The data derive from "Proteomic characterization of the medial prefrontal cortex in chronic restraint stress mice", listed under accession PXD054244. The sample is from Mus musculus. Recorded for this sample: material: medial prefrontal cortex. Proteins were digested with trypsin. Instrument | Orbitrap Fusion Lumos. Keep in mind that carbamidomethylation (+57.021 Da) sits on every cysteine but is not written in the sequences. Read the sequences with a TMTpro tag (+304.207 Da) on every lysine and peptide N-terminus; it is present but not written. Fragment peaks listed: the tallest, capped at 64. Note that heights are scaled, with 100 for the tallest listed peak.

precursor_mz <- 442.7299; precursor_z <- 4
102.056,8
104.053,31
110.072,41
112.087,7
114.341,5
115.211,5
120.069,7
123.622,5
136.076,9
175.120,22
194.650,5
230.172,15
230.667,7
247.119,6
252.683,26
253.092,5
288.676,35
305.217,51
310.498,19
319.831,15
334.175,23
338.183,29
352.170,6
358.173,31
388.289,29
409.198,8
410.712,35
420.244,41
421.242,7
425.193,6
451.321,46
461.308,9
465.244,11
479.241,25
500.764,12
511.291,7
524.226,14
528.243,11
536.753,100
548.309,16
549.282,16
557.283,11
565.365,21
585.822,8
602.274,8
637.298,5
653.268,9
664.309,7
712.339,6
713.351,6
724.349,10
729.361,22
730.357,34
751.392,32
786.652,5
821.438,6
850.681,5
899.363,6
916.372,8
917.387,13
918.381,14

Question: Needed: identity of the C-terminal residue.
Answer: Lysine (K).

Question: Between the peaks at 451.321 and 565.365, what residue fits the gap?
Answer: Gap: 114.044 | Match: asparagine (N) | Residue mass: 114.043

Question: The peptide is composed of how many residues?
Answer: 9 residues in total.

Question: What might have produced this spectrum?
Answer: DEDRHDMNK 99%

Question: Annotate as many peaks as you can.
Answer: b6^2 at 536.753, cleaved tag at 305.217, y1 at 451.321, b1 at 420.244, immonium H at 110.072, b4^2 at 410.712, b6^3 at 358.173, immonium M at 104.053, b5^2 at 479.241, y2 at 565.365, b2 at 549.282, b5^3 at 319.831, int. DRHD at 524.226, b6-NH3^2 at 528.243, immonium E at 102.056, b7^2 at 602.274, int. DRH at 409.198, immonium R-NH3 at 112.087, b3 at 664.309, int. HD at 253.092

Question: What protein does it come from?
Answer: U5 small nuclear ribonucleoprotein 200 kDa helicase (Snrnp200, Q6P4T2), residues 75 to 83.

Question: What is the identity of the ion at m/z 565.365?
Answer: Ion: y2. m/z: 565.365. Corresponds to the last 2 residues (NK), charge 1+.

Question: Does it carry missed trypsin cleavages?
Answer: Yes, 1; the enzyme did not cut after R4.